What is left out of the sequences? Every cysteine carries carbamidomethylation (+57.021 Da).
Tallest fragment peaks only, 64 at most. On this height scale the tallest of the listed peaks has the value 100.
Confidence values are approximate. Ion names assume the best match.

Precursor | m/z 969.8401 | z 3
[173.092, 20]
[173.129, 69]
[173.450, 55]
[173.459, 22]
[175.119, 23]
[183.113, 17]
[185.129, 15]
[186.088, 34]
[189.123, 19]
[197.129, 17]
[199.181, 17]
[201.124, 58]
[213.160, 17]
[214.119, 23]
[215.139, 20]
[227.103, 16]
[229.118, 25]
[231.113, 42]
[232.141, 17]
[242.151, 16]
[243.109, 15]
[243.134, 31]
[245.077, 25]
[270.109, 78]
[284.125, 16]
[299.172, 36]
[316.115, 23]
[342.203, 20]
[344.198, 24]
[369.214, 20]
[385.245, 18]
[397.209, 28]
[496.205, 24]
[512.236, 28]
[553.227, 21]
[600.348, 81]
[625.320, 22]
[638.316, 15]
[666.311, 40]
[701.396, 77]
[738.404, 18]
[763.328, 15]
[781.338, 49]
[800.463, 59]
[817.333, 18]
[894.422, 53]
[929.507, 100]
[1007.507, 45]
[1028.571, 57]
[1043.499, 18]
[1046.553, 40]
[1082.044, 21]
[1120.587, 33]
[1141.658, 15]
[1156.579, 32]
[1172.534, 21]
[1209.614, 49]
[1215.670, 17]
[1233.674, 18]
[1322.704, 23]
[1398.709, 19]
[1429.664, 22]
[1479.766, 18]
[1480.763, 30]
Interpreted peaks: y1 +R (175.119), y5 (600.348), y6 +T (701.396), y7 +V (800.463), y8 +E (929.507), y9 +V (1028.571), y10 +L (1141.658), b9 (1046.553), b10 +Y (1209.614), b11 +I (1322.704), AED internal (316.115), ELV internal (342.203)
First choice: KFTLEQALDYIAEDELVEVTPTNIR 0.90
Modified residues: none
Error: +2.5 ppm
Intensity explained: 29%
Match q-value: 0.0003
From protein: Large ribosomal subunit assembly factor BipA (typA, D5RAP1)
Measured neutral mass: 2906.498 Da
Residues the ladder does not order: K1-D9, A12-E15, P21-I24

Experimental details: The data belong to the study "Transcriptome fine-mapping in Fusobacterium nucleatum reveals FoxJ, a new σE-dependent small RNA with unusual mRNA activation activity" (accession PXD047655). organism=Fusobacterium nucleatum subsp. nucleatum ATCC 23726. Sample conditions: strain: ATCC 23726; material: cells; genome: NZ_CP028109.1. Proteins were cut into peptides with trypsin. How were the spectra acquired? On Orbitrap Fusion, using HCD.